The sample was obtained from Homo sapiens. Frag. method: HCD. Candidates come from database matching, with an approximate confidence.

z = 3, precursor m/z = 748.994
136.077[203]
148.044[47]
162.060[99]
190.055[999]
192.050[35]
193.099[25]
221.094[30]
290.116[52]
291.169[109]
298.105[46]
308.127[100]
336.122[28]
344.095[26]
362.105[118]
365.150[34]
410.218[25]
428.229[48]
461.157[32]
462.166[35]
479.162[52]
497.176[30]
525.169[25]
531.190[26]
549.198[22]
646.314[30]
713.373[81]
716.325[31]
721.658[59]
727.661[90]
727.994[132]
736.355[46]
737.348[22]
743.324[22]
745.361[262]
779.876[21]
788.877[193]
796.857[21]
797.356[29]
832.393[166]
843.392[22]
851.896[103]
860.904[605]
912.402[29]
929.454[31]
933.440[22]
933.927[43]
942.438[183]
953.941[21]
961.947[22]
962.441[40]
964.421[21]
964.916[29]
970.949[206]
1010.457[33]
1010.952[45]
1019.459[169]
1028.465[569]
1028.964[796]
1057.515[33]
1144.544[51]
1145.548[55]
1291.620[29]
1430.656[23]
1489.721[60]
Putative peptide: (+43.01)-M(+15.99)NGYGSSPTFSQTDREHGSK
Reliability: 99%
Competing matches: n/a
Monoisotopic mass: 2243.9502 Da
Intensity explained: 50%
Bonds covered: 13 of 19
Species: Homo sapiens
Peaks accounted for: 860.90 -> y16²⁺ | 745.36 -> y13²⁺ | 970.95 -> y18²⁺ | 136.08 -> immonium Y | 788.88 -> y14²⁺ | 942.44 -> y17²⁺ | 1019.46 -> y19-NH3²⁺ | 832.39 -> y15²⁺ | 727.99 -> precursor-CH4SO³⁺ 13C | 291.17 -> y3 | 851.90 -> y16-H2O²⁺ | 308.13 -> internal-YGS | 727.66 -> precursor-CH4SO³⁺ | 713.37 -> y6 | 1489.72 -> y13 | 1145.55 -> y10 13C | 290.12 -> internal-YGS-H2O | 1144.54 -> y10 | 428.23 -> y4 | 736.36 -> y13-H2O²⁺ | 933.93 -> y17-NH3²⁺ | 962.44 -> y18-NH3²⁺ | 365.15 -> internal-GYGS | 1057.52 -> y9 | 929.45 -> y8 | 646.31 -> y11²⁺ | 221.09 -> internal-GY | 1291.62 -> y11 | 410.22 -> y4-H2O | 193.10 -> internal-GY-CO | 933.44 -> y17-H2O²⁺ | 961.95 -> y18-H2O²⁺ | 743.32 -> precursor-NH3³⁺ | 779.88 -> y14-H2O²⁺